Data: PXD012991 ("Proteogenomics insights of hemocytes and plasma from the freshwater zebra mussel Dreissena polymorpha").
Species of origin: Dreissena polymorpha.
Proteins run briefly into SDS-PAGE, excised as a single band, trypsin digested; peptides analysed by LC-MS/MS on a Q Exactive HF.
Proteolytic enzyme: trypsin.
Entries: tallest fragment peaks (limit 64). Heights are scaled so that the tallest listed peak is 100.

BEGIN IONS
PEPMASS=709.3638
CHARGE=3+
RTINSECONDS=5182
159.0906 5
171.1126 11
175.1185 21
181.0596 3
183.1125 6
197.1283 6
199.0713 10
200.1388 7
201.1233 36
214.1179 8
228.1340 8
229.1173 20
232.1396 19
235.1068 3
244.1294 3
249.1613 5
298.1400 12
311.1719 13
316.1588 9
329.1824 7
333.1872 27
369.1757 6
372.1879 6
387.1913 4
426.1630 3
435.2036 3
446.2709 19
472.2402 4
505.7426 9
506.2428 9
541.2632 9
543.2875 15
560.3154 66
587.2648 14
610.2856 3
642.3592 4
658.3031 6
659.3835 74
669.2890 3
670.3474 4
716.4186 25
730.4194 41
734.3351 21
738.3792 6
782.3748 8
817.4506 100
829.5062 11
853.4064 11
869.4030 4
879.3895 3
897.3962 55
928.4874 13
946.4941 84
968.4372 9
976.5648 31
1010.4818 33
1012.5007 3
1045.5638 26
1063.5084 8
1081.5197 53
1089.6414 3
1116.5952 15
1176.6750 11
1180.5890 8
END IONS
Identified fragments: [(817.4506, "y8"), (946.4941, "y9"), (659.3835, "y6"), (560.3154, "y5"), (897.3962, "b7"), (1081.5197, "b9"), (730.4194, "y7"), (201.1233, "a2"), (1010.4818, "b8"), (333.1872, "y3"), (1045.5638, "y10"), (175.1185, "y1"), (734.3351, "b6"), (229.1173, "b2"), (446.2709, "y4"), (232.1396, "y2"), (543.2875, "y5-17"), (1116.5952, "y11"), (587.2648, "b5"), (311.1719, "internal NIT-18"), (928.4874, "y9-18"), (171.1126, "internal AV"), (316.1588, "y3-17"), (506.2428, "b8(2+) 13C"), (505.7426, "b8(2+)"), (541.2632, "b9(2+)"), (1063.5084, "b9-18"), (1180.5890, "b10"), (214.1179, "internal VN"), (228.1340, "internal NI"), (329.1824, "internal NIT"), (200.1388, "internal NI-28"), (372.1879, "internal SAVN"), (642.3592, "y6-17"), (472.2402, "b4"), (869.4030, "a7"), (879.3895, "b7-18"), (244.1294, "internal DK"), (426.1630, "internal DFY")]
Match: DLDKDFYLAVESAVNITGR
Confidence: 99%
PTMs: none | Precursor error: +0.2 ppm | Intensity explained: 82% | Cleavages seen: 16 of 18 | Source protein: Elongation factor Tu (DPMN_118685, A0A9D4GGW5) | Protein positions: 252-270